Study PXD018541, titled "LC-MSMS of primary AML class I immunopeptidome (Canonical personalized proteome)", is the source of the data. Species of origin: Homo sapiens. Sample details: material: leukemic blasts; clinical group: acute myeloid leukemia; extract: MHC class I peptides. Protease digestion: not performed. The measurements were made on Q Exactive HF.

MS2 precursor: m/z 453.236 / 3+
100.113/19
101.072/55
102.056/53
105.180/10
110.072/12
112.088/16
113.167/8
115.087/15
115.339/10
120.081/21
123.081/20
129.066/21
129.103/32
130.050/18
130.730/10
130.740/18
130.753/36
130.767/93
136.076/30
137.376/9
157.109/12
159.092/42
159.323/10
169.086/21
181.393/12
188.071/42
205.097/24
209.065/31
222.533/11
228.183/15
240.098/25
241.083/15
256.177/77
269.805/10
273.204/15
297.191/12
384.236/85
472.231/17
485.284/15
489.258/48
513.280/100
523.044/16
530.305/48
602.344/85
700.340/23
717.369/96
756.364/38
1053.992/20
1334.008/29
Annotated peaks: {"y1": 205.097, "y3": 489.258, "y4": 602.344, "y5": 717.369, "b2": 256.177, "b3": 384.236, "b4": 513.280, "b6": 756.364, "y3-NH3": 472.231, "y5-NH3": 700.340, "b2-NH3^2": 120.081, "a2": 228.183, "a4": 485.284, "Imm-Q": 101.072, "Imm-E": 102.056, "Imm-R-NH3": 112.088, "Imm-W": 159.092}
First choice: RVQEQDLRQW, 99%
Mods: none; Theoretical neutral mass: 1356.6898 Da; Share of listed intensity explained: 54%; Bonds covered: 7 of 9; Precursor neutral mass: 1356.686 Da; Residues whose order the peaks leave open: R1-V2, R8-Q9